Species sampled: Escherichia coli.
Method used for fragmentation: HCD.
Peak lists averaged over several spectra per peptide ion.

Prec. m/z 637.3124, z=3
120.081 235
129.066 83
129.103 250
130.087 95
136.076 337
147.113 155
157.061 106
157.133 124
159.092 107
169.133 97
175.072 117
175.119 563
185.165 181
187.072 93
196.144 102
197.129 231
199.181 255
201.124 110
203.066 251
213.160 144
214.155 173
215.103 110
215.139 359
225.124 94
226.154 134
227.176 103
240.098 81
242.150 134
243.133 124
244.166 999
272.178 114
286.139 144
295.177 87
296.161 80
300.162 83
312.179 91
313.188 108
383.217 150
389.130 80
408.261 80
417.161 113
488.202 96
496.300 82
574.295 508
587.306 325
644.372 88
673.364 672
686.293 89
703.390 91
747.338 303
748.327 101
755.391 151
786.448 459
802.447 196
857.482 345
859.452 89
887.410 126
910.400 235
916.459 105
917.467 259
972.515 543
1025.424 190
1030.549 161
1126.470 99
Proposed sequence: QLALISGTTDYC[Carbamidomethyl]GFAHR 99%
Modified residues: carbamidomethylation on C12
Molecular formula: C83H128N24O26S
Intensity explained: 27%
Backbone bonds with an ion: 11 of 16
Order not fixed by the main ion series: Q1-L2, S6-T8, G13-F14
Annotated peaks: 120.08: immonium F, 136.08: immonium Y, 175.12: y1, 214.16: a2, 225.12: b2-17, 242.15: b2, 295.18: b3-18, 296.16: b3-17, 312.18: y2, 313.19: b3, 383.22: y3, 408.26: b4-18, 587.31: y5, 686.29: y12^2, 747.34: y6, 910.40: y7, 1025.42: y8, 1126.47: y9